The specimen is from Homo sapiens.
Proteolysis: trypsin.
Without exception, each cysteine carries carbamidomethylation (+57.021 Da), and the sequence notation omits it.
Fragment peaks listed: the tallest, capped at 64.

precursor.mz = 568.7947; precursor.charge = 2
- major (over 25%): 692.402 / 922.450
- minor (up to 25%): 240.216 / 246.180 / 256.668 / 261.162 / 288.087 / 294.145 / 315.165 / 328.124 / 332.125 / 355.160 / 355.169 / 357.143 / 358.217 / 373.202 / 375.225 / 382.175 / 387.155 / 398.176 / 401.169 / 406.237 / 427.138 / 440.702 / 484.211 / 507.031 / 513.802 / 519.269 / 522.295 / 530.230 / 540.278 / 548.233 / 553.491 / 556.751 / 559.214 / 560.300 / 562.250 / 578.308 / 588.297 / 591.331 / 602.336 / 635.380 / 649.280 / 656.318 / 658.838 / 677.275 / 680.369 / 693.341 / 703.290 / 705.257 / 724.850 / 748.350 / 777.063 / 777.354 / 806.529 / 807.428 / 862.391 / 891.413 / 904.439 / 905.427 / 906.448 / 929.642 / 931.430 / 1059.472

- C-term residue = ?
  Lysine (K)

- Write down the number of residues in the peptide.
  Length: 10 residues.

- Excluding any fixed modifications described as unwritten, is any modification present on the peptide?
  No, nothing to report.

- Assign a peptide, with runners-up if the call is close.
  TIDDGIFEVK
Confidence in the match: 0.99
Competing matches: none found

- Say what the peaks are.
  - 922.450: y8
- 692.402: y6
- 807.428: y7
- 522.295: y4
- 904.439: y8-H2O
- 635.380: y5
- 261.162: int IF
- 375.225: y3
- 401.169: int IDDG
- 246.180: y2
- 891.413: b8
- 905.427: y8-NH3
- 484.211: b5-H2O

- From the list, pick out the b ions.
  b8.

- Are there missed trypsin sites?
  Missed cleavages: none.

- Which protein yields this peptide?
  Heat shock 70 kDa protein 1-like (HSPA1L, P34931), residues 213 to 222 (not unique: other genes encoding it, 1).